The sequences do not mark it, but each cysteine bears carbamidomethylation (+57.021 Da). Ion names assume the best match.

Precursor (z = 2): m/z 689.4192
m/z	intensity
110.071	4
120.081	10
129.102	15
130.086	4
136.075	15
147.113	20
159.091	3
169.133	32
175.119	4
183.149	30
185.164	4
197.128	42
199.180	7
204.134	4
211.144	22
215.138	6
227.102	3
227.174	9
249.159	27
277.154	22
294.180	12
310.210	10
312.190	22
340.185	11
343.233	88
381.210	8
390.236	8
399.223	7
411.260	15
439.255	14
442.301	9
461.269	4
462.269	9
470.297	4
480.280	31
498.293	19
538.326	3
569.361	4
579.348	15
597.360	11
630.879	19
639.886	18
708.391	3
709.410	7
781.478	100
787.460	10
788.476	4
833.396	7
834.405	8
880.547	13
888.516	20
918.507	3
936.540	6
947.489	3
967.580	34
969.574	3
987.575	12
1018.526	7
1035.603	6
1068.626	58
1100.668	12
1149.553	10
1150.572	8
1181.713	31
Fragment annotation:
y7 781.478
y3 343.233
y10 1068.626
b2 197.128
y9 967.580
a2 169.133
b5-H2O 480.280
y11 1181.713
int PL-CO 183.149
int PL 211.144
int PLT 312.190
y1 147.113
y12-H2O^2+ 630.879
b5 498.293
y12^2+ 639.886
b4 411.260
b6-H2O 579.348
y1-H2O 129.102
int VPEL 439.255
y8 880.547
int PLT-H2O 294.180
b6 597.360
int PEL 340.185
b3 310.210
y4 442.301
int PLTS 399.223
b10 1035.603
int LT 215.138
b9 936.540
a6 569.361
a5 470.297
y1-NH3 130.086
int PE 227.102
Ranking:
1) VPLTSVPELVPVK: very high
Theoretical neutral mass: 1376.8279 Da
Error: -2.9 ppm
Explained intensity: 74%
Backbone bonds with an ion: 9 of 12
Order not fixed by the main ion series: P7-L9, P11-V12

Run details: organism=Homo sapiens. Fragmentation | HCD.